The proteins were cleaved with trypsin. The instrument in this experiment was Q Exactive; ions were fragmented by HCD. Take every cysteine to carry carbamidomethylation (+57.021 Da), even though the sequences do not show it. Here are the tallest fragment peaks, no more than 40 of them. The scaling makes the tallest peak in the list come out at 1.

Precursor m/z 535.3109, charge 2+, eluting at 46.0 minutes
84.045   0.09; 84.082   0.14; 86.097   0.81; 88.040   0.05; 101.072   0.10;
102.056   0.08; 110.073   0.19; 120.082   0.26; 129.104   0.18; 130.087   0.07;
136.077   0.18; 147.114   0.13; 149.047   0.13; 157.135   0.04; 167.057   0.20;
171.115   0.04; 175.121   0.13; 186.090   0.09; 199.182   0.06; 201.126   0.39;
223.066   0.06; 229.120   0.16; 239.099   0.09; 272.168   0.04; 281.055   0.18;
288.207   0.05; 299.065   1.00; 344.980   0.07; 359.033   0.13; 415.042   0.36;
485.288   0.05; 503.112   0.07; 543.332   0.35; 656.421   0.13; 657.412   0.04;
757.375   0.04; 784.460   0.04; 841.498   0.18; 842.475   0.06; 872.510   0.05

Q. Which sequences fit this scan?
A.
* DLGQLPTGIR (99%)

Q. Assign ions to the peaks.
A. y1 +R at 175.121, y2 +I at 288.207, y5 +PTG at 543.332, y5^2 at 272.168, y6 +L at 656.421, y8 +GQ at 841.498, b2 +DL at 229.120, a1 at 88.040, a2 at 201.126, imm(Q-NH3) at 84.045, imm(L/I) at 86.097, imm(Q) at 101.072